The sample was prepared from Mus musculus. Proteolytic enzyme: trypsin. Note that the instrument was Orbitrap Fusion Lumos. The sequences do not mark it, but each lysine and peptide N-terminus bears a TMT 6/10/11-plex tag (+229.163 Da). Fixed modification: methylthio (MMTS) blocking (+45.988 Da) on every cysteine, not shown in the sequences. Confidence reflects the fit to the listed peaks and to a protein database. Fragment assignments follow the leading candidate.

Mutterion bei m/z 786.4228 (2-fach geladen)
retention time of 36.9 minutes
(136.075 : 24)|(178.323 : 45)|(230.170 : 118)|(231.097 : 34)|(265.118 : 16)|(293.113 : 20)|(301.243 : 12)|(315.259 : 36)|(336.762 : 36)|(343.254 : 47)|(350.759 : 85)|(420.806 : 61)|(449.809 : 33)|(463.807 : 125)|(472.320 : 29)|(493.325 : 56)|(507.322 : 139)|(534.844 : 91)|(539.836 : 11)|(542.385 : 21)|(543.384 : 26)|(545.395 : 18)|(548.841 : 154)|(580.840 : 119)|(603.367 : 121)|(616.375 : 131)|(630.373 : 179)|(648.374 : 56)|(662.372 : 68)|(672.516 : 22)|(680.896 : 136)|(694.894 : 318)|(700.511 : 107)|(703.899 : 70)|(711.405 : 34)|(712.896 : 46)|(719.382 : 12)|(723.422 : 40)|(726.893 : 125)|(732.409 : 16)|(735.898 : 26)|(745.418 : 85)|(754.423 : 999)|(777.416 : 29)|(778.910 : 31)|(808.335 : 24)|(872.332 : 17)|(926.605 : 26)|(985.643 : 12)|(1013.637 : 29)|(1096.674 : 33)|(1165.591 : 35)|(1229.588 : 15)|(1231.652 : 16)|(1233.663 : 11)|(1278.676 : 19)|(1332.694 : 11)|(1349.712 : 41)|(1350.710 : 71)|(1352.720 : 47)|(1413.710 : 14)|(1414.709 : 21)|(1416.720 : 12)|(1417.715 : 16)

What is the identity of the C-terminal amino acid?
Threonine, i.e. T.

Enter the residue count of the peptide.
Residue count: 9.

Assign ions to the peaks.
ion	m/z
y(7)+	872.332
y(8)+	1229.588
b(1)+	343.254
b(2)+	700.511
b(4)+	926.605
b(4)++	463.807
b(5)+	1013.637
b(5)++	507.322
b(6)++	580.840
b(7)++	662.372
b(8)++	726.893
y(2)-H2O+	231.097
y(7)-CH4SO+	808.335
y(8)-CH4SO+	1165.591
b(6)-CH4SO+	1096.674
a(1)+	315.259
a(2)+	672.516
a(5)+	985.643
p-CH4SO++	754.423
p-H2O++	777.416
imm(Y)	136.075
tag ion	230.170

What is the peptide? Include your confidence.
LKPESM(+15.99)YET (confidence 99%)

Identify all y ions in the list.
y7 and y8.